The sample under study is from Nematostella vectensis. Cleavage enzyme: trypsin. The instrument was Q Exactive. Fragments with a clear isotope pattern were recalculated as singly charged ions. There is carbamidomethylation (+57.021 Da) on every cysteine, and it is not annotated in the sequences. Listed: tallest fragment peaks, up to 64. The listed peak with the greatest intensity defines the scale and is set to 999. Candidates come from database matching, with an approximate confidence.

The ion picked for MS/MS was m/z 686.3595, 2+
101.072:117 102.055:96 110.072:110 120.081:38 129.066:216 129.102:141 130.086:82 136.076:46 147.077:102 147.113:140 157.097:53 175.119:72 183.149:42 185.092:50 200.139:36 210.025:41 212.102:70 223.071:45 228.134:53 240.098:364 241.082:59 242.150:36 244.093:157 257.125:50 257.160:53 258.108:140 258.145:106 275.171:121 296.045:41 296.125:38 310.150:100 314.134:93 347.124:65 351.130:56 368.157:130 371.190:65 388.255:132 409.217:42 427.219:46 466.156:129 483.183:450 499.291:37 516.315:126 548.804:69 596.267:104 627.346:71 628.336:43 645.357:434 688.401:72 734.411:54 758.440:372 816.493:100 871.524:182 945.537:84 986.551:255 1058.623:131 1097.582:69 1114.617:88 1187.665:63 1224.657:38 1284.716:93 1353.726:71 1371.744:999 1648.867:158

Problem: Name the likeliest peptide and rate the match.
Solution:
1. EQQDLIEQLQK, probability 99%

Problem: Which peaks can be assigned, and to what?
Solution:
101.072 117 imm Q
102.055 96 a1+
110.072 110 ?
120.081 38 ?
129.066 216 ?
129.102 141 y1-H2O+
130.086 82 y1-NH3+
136.076 46 ?
147.077 102 ?
147.113 140 y1+
157.097 53 ?
175.119 72 ?
183.149 42 ?
185.092 50 ?
200.139 36 ?
210.025 41 ?
212.102 70 ?
223.071 45 ?
228.134 53 ?
240.098 364 b2-H2O+
241.082 59 b2-NH3+
242.150 36 internal QL
244.093 157 internal QD
257.125 50 internal QQ
257.160 53 y2-H2O+
258.108 140 b2+
258.145 106 y2-NH3+
275.171 121 y2+
296.045 41 ?
296.125 38 ?
310.150 100 ?
314.134 93 ?
347.124 65 ?
351.130 56 ?
368.157 130 b3-H2O+
371.190 65 internal IEQ
388.255 132 y3+
409.217 42 ?
427.219 46 ?
466.156 129 ?
483.183 450 b4-H2O+
499.291 37 y4-NH3+
516.315 126 y4+
548.804 69 y9-H2O++
596.267 104 b5-H2O+
627.346 71 y5-H2O+
628.336 43 ?
645.357 434 y5+
688.401 72 ?
734.411 54 ?
758.440 372 y6+
816.493 100 ?
871.524 182 y7+
945.537 84 ?
986.551 255 y8+
1058.623 131 ?
1097.582 69 y9-NH3+
1114.617 88 y9+
1187.665 63 ?
1224.657 38 y10-H2O+
1284.716 93 ?
1353.726 71 ?
1371.744 999 ?
1648.867 158 ?